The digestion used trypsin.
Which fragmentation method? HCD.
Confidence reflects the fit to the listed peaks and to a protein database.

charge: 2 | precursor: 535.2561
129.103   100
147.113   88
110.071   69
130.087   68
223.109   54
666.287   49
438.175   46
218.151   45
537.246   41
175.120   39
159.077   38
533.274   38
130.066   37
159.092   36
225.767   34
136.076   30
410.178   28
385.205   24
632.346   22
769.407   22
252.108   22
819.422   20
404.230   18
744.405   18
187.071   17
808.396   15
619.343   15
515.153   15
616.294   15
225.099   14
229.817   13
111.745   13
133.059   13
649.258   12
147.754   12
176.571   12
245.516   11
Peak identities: y(1)+ +K 147.11; y(2)+ +A 218.15; y(3)+ +W 404.23; y(4)+ +E 533.27; y(5)+ +V 632.35; y(6)+ +H 769.41; y(6)++ 385.21; b(2)+ +DA 187.07; b(4)+ +NH 438.18; b(5)+ +V 537.25; b(6)+ +E 666.29; y(1)-H2O+ 129.10; y(1)-NH3+ 130.09; b(6)-NH3+ 649.26; a(2)+ 159.08; a(4)+ 410.18; int. NH 252.11; imm(H) 110.07; imm(W) 159.09
Sequences that fit:
1) DANHVEWAK: confident, 99%
Monoisotopic mass: 1068.4989 Da | Mass error: -1.1 ppm | Cleavages seen: 7 of 8 | Measured neutral mass: 1068.498 Da